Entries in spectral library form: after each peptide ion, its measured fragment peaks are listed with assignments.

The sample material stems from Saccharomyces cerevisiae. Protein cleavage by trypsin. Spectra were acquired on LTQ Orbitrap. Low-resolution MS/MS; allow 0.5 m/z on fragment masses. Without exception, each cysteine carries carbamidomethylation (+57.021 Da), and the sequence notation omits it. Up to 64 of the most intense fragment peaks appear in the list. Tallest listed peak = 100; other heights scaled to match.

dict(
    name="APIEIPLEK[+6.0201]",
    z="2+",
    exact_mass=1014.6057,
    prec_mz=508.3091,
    MZ=[169.0, 183.1, 211.1, 215.2, 243.2, 251.3, 264.3, 267.1, 276.3, 282.3, 294.3, 295.3, 340.3, 361.9, 393.3, 394.5, 395.4, 397.4, 411.3, 412.4, 424.4, 437.4, 453.2, 454.7, 464.0, 472.8, 473.5, 474.6, 478.2, 479.3, 480.4, 484.8, 490.3, 491.4, 492.5, 493.5, 494.9, 496.3, 497.3, 499.3, 500.0, 524.3, 525.4, 587.4, 590.6, 604.8, 605.4, 606.4, 615.4, 616.4, 619.6, 629.0, 645.1, 646.1, 716.5, 717.5, 722.4, 734.4, 735.5, 740.7, 847.5, 848.6, 869.5, 870.6],
    I=[8, 3, 4, 4, 7, 2, 2, 6, 3, 6, 4, 6, 3, 7, 6, 2, 3, 4, 17, 5, 19, 5, 3, 2, 5, 100, 53, 3, 3, 2, 4, 2, 13, 16, 41, 9, 3, 6, 2, 9, 12, 9, 2, 2, 4, 5, 44, 12, 3, 4, 2, 3, 3, 3, 6, 2, 26, 67, 21, 2, 60, 21, 6, 2],
    ion=["b2", "", "", "", "", "", "", "", "", "", "", "", "", "", "b4-H2O", "", "y3", "", "b4", "b4 iso1", "y7^2", "", "", "", "", "y8^2", "", "", "", "", "", "", "", "", "y4", "y4 iso1", "", "a5", "", "p-H2O^2", "p-NH3^2", "b5", "b5 iso1", "y5-H2O", "", "", "y5", "y5 iso1", "", "", "", "", "", "", "", "", "", "y6", "y6 iso1", "", "y7", "y7 iso1", "", ""]
)
Match confidence: confident

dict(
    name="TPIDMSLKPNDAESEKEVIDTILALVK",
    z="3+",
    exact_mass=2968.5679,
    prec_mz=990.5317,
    MZ=[543.5, 609.1, 671.5, 672.1, 722.3, 740.5, 757.5, 758.5, 766.3, 779.6, 786.4, 804.3, 827.7, 848.1, 849.0, 871.2, 872.5, 873.5, 879.6, 886.7, 917.3, 934.7, 937.8, 943.7, 946.5, 957.6, 972.3, 973.0, 976.2, 978.7, 981.6, 1042.8, 1043.7, 1049.9, 1050.7, 1084.6, 1085.6, 1098.3, 1106.8, 1107.4, 1148.8, 1157.7, 1158.6, 1163.5, 1169.0, 1199.5, 1206.8, 1212.6, 1213.8, 1214.7, 1215.5, 1263.3, 1270.8, 1271.9, 1272.9, 1284.5, 1306.3, 1329.9, 1341.9, 1363.0, 1363.7, 1412.7, 1558.5, 1628.5],
    I=[7, 10, 9, 8, 7, 12, 21, 7, 10, 13, 7, 12, 8, 22, 12, 17, 19, 7, 39, 30, 8, 17, 8, 15, 19, 8, 19, 12, 100, 10, 13, 71, 10, 15, 7, 27, 11, 12, 24, 14, 7, 12, 8, 15, 8, 7, 19, 15, 43, 31, 8, 8, 14, 16, 22, 7, 20, 22, 9, 17, 9, 18, 7, 7],
    ion=["y5", "", "y12^2", "", "", "y7-NH3 or b7-H2O", "y7", "", "", "y14^2", "", "", "", "", "", "", "y8", "y8 iso1", "y16^2", "y24^3 or b8", "", "b17-H2O^2", "", "b17^2", "", "", "", "", "", "", "", "y19^2", "", "b19^2", "", "y10", "y10 iso1", "", "y20^2", "", "", "b21^2", "", "y21^2", "", "", "y22^2", "b11", "y11", "y11 iso1", "", "y23-H2O^2", "b23^2", "", "", "", "b24^2", "y24^2", "y12", "b25^2", "", "b13", "", ""]
)
Match confidence: confident